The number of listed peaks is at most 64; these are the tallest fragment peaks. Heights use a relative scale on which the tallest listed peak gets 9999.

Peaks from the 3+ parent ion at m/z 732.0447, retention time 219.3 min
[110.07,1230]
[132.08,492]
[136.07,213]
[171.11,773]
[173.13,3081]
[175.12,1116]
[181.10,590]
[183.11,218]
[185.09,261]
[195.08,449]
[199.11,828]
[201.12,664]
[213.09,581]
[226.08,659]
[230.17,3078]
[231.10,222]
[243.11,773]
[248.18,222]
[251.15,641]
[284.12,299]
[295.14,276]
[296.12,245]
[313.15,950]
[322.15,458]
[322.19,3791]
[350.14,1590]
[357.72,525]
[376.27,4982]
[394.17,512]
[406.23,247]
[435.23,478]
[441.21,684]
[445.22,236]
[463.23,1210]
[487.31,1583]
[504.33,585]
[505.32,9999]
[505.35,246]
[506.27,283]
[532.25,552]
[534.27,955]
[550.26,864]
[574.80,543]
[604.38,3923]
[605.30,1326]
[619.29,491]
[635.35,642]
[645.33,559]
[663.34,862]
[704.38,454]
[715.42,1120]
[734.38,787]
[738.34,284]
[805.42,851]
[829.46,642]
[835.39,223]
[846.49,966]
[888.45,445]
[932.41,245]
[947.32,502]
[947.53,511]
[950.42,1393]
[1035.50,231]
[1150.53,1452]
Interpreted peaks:
- 110.07: immonium H
- 171.11: internal-PT-CO
- 173.13: a(2)
- 181.10: internal-PT-H2O
- 183.11: b(2)-H2O
- 185.09: internal-PD-CO
- 199.11: internal-PT
- 201.12: b(2)
- 213.09: internal-PD
- 230.17: whole tag
- 231.10: internal-TE
- 243.11: internal-NQ
- 251.15: internal-HL
- 295.14: internal-PTN-H2O
- 313.15: internal-PTN
- 322.19: internal-HLA
- 350.14: internal-PDH
- 357.72: y(4)-H2O²⁺
- 376.27: y(1)
- 441.21: internal-PTNQ
- 463.23: internal-LPDH
- 487.31: y(2)-H2O
- 505.32: y(2)
- 532.25: b(5)-H2O
- 534.27: internal-PDHLA
- 550.26: b(5)
- 604.38: y(3)
- 605.30: internal-PDHLAA
- 635.35: a(6)
- 645.33: b(6)-H2O
- 663.34: b(6)
- 715.42: y(4)-NH3
- 734.38: b(7)
- 805.42: b(8)
- 829.46: y(5)-NH3
- 846.49: y(5)
- 888.45: b(9)-H2O
- 947.53: y(6)
- 1035.50: b(10)
- 1150.53: b(11)
Candidate: SLPDHLAATEDPTNQVEK[+229.1629] - 99%
Mods: a TMT 6/10/11-plex tag on K18
Chemical formula: C91[13C]4H153N24[15N]O34
Monoisotopic mass: 2193.1116 Da
Backbone bonds with an ion: 12 of 17
Protein: Fungal lipase-type domain-containing protein (CHLRE_09g390615v5, A0A2K3DE56)
Organism: Chlamydomonas reinhardtii
Measured neutral mass: 2193.112 Da
Order not fixed by the main ion series: S1-L2, P3-H5, T9-E10, N14-Q15

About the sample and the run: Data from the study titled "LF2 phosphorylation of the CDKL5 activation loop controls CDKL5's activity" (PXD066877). Derived from Chlamydomonas reinhardtii. Conditions of this sample: method: TMT 6-plex, Q Exactive Plus. enzyme=trypsin. Fragmented by HCD.